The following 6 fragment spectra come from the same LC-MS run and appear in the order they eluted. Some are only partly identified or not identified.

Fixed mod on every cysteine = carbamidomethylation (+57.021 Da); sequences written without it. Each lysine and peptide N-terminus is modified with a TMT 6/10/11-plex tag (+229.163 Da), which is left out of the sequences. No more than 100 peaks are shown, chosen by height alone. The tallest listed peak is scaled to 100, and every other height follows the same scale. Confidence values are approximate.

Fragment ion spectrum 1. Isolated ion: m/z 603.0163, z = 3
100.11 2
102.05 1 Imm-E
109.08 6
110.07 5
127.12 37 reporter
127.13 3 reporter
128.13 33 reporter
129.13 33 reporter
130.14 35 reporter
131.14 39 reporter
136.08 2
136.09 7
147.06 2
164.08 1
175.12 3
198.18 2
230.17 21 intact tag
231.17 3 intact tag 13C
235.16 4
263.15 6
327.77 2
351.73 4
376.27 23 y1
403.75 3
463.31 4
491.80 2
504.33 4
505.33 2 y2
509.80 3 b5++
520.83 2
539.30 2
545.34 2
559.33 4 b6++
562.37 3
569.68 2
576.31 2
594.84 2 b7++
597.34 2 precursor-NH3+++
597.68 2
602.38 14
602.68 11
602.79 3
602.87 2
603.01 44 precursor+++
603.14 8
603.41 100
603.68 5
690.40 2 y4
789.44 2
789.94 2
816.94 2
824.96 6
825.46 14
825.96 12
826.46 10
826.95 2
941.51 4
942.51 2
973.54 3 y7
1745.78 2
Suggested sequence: CSKPSVANEK, strong

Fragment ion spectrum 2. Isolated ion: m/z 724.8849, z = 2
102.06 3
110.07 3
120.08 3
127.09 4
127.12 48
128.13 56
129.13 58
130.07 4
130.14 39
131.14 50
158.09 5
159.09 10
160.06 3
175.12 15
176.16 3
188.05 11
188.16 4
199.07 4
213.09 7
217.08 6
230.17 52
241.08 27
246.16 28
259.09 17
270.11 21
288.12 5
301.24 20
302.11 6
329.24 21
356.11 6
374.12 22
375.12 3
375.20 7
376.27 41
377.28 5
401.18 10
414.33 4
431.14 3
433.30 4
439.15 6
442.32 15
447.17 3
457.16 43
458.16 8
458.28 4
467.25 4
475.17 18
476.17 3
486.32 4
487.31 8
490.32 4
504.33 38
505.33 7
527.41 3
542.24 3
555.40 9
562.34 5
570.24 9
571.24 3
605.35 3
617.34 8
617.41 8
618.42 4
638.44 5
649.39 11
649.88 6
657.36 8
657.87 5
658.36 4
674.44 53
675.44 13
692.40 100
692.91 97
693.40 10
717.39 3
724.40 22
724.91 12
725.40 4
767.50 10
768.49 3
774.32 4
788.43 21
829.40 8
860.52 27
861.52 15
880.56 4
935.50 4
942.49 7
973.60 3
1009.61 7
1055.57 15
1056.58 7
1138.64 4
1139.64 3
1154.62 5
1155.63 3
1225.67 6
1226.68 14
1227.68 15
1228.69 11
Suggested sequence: no reliable match

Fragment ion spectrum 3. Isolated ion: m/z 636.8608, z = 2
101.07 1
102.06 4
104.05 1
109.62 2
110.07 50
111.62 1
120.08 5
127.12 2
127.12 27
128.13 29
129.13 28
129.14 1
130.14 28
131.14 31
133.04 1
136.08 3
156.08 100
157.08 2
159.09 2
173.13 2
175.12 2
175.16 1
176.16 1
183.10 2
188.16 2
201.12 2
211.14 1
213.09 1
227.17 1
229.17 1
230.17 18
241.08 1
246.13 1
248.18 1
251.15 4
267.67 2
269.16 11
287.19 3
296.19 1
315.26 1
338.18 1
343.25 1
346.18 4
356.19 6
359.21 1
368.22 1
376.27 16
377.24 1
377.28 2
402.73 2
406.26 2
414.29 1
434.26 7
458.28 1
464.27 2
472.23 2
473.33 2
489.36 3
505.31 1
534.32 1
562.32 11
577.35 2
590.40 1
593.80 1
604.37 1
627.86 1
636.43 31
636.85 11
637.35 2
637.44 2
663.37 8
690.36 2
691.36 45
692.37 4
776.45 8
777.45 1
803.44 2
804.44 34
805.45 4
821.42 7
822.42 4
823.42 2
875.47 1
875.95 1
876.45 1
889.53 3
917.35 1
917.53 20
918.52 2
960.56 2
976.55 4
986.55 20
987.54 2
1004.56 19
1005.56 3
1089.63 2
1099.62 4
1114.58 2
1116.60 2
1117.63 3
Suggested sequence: no reliable match

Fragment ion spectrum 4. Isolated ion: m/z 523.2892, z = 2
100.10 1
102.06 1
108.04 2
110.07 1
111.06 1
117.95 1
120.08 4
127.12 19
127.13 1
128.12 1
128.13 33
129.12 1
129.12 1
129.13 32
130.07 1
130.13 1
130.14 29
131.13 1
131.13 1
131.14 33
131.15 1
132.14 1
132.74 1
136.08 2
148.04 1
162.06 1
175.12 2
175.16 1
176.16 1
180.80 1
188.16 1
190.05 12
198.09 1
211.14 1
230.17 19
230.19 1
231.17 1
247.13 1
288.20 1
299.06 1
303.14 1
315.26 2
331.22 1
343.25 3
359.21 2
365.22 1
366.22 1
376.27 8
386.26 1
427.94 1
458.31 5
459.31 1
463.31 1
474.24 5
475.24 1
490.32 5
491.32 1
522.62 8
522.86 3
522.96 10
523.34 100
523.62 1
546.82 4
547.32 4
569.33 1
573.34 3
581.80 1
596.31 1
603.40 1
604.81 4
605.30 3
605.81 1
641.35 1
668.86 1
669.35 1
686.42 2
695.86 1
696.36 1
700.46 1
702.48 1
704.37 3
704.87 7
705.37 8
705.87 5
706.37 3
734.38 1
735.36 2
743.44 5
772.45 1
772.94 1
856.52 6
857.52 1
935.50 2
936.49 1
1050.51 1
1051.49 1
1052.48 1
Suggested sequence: none found

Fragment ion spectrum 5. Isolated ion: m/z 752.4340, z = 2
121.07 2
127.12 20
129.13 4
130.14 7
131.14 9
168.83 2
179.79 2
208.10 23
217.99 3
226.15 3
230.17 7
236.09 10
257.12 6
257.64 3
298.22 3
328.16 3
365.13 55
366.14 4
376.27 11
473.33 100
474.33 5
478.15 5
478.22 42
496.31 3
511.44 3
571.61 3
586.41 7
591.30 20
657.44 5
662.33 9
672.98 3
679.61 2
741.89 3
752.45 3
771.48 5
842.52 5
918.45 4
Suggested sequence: no reliable match

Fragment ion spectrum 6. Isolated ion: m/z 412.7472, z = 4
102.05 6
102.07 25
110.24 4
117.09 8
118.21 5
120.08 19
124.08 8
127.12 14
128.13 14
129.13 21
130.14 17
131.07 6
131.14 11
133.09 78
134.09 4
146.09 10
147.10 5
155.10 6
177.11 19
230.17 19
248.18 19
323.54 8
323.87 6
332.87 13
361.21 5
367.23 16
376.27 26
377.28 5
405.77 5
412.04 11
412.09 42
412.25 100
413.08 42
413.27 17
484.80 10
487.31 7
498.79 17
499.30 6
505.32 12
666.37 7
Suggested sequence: unidentified

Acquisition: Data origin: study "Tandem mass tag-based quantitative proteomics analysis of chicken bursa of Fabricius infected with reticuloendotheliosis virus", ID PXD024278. Source species: Gallus gallus. The sample: strain: specific-pathogen-free chicken; material: bursa of Fabricius; fraction: 5. Peptides were generated by digestion with trypsin. Peptides were fragmented with HCD and the spectra were recorded on Q Exactive Plus.